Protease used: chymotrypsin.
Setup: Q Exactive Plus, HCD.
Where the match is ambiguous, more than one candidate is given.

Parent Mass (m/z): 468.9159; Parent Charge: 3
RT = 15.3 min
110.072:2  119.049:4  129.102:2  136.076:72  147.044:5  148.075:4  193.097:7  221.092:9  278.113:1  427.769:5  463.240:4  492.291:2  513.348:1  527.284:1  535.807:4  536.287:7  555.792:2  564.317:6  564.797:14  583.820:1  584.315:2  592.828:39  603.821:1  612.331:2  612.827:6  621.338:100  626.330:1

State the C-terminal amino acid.
Leucine or isoleucine, i.e. L/I.

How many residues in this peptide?
14 residues long.

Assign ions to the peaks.
y4 513.348, y8^2 427.769, y9^2 +E 492.291, y10^2 +S 535.807, y11^2 +G 564.317, y12^2 +G 592.828, y13^2 +G 621.338, b2 +YG 221.092, b3 +G 278.113, y12-H2O^2 583.820, y12-NH3^2 584.315, y13-H2O^2 612.331, y13-NH3^2 612.827, a2 193.097, prec-NH3^3 463.240, immonium Y 136.076

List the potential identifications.
YGGGSEGGRAPKRL [0.99]

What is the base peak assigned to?
The ion y13^2 accounts for m/z 621.338: the last 13 residues (GGGSEGGRAPKRL), charge 2+.

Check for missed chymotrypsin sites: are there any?
1 altogether: after Y1.